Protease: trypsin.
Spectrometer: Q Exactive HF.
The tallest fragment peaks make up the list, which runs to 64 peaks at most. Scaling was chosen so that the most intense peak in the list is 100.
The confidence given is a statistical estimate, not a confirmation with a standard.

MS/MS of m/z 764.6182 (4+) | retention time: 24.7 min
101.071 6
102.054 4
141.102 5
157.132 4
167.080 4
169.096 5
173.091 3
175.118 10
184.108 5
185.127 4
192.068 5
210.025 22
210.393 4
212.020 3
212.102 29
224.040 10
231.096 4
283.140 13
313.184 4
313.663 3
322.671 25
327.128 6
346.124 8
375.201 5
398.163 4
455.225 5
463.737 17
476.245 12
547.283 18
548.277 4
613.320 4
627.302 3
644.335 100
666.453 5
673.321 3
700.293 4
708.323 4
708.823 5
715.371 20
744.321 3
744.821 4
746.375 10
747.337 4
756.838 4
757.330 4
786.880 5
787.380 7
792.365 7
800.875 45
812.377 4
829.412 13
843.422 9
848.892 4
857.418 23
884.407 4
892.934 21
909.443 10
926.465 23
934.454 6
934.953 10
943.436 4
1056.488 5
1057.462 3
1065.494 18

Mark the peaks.
175.118 y1 +R
375.201 y3 +AE
476.245 y4 +T
547.283 y5 +A
644.335 y6 +P
322.671 y6++
715.371 y7 +A
829.412 y8 +N
926.465 y9 +P
463.737 y9++
185.127 b2 +LA
313.184 b3 +Q
800.875 b14++
857.418 b15++ +L
892.934 b16++ +A
1065.494 b19++ +TED
627.302 y6-NH3
313.663 y6-H2O++
909.443 y9-NH3
455.225 y9-NH3++
756.838 b13-NH3++
792.365 b14-NH3++
934.454 b17-H2O++
934.953 b17-NH3++
1056.488 b19-H2O++
157.132 a2
141.102 int. AP-CO
169.096 int. AP
173.091 int. AT
184.108 int. PN-CO
212.102 int. PN
231.096 int. TE
283.140 int. PNA
327.128 int. DPN
346.124 int. TED
398.163 int. DPNA
101.071 imm(Q)
102.054 imm(E)

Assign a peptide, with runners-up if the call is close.
LAQQQQLSHHDENALATEDPNAPATAER
Probability: 0.99
Other contenders: none

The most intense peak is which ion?
The peak at m/z 644.335 is y6: the last 6 residues (PATAER), charge 1+.

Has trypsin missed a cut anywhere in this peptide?
Zero.

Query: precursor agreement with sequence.
The calculated value is m/z 764.6171, and the resulting error is +1.5 ppm.

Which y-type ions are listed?
y1, y3, y4, y5, y6, y7, y8 and y9.